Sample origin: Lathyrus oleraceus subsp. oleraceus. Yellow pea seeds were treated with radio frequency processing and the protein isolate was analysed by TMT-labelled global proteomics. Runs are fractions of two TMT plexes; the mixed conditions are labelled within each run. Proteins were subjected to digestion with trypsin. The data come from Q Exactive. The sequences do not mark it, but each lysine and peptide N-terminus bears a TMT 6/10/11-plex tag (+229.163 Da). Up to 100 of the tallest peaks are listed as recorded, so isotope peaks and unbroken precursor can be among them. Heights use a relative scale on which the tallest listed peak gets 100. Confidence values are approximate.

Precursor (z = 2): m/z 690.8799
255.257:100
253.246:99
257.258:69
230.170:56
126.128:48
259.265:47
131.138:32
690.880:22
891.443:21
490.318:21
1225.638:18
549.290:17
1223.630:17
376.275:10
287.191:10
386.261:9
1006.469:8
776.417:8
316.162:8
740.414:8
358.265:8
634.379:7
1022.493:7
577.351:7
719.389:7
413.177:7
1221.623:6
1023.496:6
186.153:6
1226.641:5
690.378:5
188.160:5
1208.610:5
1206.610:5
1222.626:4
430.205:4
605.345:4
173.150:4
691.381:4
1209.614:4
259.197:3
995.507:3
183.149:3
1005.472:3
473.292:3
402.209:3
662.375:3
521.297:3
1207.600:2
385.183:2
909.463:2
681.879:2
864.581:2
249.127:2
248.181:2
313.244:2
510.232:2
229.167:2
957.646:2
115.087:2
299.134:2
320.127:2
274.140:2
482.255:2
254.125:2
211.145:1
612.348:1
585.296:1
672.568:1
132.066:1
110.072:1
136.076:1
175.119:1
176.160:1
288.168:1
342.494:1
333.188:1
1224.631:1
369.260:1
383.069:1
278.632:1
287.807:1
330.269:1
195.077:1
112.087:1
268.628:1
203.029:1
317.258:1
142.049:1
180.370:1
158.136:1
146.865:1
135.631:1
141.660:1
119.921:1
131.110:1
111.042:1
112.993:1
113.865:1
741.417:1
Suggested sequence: GVM[+31.9898]LNDNK, 45%; GVM[+31.9898]INDNK, 45%
Leucine and isoleucine cannot be told apart here.
Labelled peaks, assuming the first: tag reporter (126.128) | tag reporter (131.138) | cleaved tag (230.170) | a1 (259.197) | b1 (287.191) | a2 (358.265) | y1 (376.275) | b2 (386.261) | y2-NH3 (473.292) | y2 (490.318) | a3 (521.297) | b3 (549.290) | y3 (605.345) | a4 (634.379) | b4 (662.375) | precursor-H2O(2+) (681.879) | precursor(2+) (690.880) | precursor(2+) M+1 (691.381) | y4 (719.389) | b5 (776.417) | b6 (891.443) | y6 (995.507)